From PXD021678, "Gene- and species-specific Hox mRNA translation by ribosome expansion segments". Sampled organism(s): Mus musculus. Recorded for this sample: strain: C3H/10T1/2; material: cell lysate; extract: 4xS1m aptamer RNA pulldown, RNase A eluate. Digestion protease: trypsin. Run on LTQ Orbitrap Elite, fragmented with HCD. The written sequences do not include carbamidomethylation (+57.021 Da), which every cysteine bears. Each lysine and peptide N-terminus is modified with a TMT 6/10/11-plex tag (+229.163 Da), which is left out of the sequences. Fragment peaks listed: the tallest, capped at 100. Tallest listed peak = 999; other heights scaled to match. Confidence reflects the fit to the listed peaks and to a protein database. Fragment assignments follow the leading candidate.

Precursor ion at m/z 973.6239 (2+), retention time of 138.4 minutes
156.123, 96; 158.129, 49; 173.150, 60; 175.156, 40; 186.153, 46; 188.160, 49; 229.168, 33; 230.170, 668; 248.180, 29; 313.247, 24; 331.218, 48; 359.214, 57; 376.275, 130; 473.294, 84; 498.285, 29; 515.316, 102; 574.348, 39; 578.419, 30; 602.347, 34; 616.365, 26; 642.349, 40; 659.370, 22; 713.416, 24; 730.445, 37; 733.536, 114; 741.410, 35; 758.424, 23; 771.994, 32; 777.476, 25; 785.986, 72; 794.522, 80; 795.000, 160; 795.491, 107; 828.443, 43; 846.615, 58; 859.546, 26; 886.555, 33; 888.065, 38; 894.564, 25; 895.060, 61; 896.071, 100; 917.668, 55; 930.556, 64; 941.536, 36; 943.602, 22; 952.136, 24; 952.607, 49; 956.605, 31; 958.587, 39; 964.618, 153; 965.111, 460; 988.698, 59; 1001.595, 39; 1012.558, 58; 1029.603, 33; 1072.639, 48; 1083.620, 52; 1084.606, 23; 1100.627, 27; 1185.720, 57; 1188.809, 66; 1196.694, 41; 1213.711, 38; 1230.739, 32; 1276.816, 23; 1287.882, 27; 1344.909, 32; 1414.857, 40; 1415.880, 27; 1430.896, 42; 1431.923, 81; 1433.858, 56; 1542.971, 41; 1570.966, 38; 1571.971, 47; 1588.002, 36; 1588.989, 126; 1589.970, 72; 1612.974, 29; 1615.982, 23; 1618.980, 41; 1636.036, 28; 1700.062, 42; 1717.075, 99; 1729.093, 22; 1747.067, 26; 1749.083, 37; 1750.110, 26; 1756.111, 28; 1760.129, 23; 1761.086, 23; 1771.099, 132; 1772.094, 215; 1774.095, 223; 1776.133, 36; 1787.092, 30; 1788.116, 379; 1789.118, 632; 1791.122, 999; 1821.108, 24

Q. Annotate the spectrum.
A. [(376.275, "y1+ +K"), (733.536, "y2+ +K"), (846.615, "y3+ +L"), (917.668, "y4+ +A"), (988.698, "y5+ +A"), (1188.809, "y7+ +SL"), (1287.882, "y8+ +V"), (1344.909, "y9+ +G"), (1431.923, "y10+ +S"), (794.522, "y11++ +R"), (359.214, "b1+ +E"), (515.316, "b2+ +R"), (602.347, "b3+ +S"), (659.370, "b4+ +G"), (758.424, "b5+ +V"), (1029.603, "b8+ +SLA"), (1100.627, "b9+ +A"), (1213.711, "b10+ +L"), (1570.966, "b11+ +K"), (785.986, "b11++"), (498.285, "b2-NH3+"), (642.349, "b4-NH3+"), (741.410, "b5-NH3+"), (828.443, "b6-NH3+"), (941.536, "b7-NH3+"), (1012.558, "b8-NH3+"), (1083.620, "b9-NH3+"), (1196.694, "b10-NH3+"), (777.476, "b11-NH3++"), (331.218, "a1+"), (574.348, "a3+"), (730.445, "a5+"), (1001.595, "a8+"), (1072.639, "a9+"), (1185.720, "a10+"), (1542.971, "a11+"), (964.618, "p-H2O++"), (965.111, "p-NH3++"), (230.170, "cleaved tag"), (1571.971, "b11+ M+1")]

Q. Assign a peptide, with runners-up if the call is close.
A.
1. ERSGVSLAALKK	99%

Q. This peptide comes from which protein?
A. Histone H1.2 (H1-2, P15864), residues 53 to 64 (not unique: other genes encoding it, 3).

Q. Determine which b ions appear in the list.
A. b1, b2, b3, b4, b5, b8, b9, b10 and b11.